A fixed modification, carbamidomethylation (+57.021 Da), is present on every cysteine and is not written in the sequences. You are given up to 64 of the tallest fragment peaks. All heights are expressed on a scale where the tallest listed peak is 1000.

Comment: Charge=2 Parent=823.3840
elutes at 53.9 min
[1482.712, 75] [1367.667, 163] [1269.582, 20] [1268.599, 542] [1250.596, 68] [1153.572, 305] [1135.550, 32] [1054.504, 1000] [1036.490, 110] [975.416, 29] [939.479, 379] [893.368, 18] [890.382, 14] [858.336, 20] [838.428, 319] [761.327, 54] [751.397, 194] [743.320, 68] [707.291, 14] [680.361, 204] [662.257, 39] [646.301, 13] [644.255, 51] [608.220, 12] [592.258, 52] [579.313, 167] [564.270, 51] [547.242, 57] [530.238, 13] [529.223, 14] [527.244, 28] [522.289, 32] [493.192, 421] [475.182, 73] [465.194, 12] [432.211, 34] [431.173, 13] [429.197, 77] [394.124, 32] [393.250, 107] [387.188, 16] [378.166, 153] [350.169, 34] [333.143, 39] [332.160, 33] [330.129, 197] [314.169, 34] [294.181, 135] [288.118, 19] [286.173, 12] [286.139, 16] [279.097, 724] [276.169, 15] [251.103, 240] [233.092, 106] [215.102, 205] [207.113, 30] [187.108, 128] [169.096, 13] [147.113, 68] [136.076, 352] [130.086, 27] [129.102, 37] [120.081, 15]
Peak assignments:
mz,ion
147.113,y1 +K
294.181,y2 +F
393.250,y3 +V
522.289,y4 +E
579.313,y5 +G
680.361,y6 +T
751.397,y7 +A
838.428,y8 +S
939.479,y9 +T
1054.504,y10 +D
1153.572,y11 +V
1268.599,y12 +D
1367.667,y13 +V
279.097,b2 +YD
378.166,b3 +V
493.192,b4 +D
592.258,b5 +V
707.291,b6 +D
129.102,y1-H2O
130.086,y1-NH3
276.169,y2-H2O
1036.490,y10-H2O
1250.596,y12-H2O
475.182,b4-H2O
251.103,a2
350.169,a3
465.194,a4
187.108,int DV-CO
215.102,int DV
286.139,int GEV
288.118,int TGE
314.169,int VDV
330.129,int DVD
387.188,int TGEV
429.197,int DVDV
431.173,int DVDT
120.081,immonium F
136.076,immonium Y
Match: YDVDVDTSATGEVFK [near certain, 99%]
Formula: C72H108N16O28 | Monoisotopic mass: 1644.7519 Da | Precursor mass error: +0.9 ppm | Intensity explained: 88% | Cleavages seen: 13 of 14 | From protein: Ubiquitin carboxyl-terminal hydrolase (SMACR_06800, A0A8S8ZPZ3) | Location: 15-29 | Taxon: Sordaria macrospora | Order taken from the database: Y1-D2

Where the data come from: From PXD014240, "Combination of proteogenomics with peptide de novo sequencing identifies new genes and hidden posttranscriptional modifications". Taxonomy: Sordaria macrospora. Sample conditions: strain: R19027 (wild type); genotype: wild type; genome: PRJNA391581; material: mycelium; time: 7 days; medium: BMM liquid medium; method: trypsin digestion, pH 8. Digest: trypsin.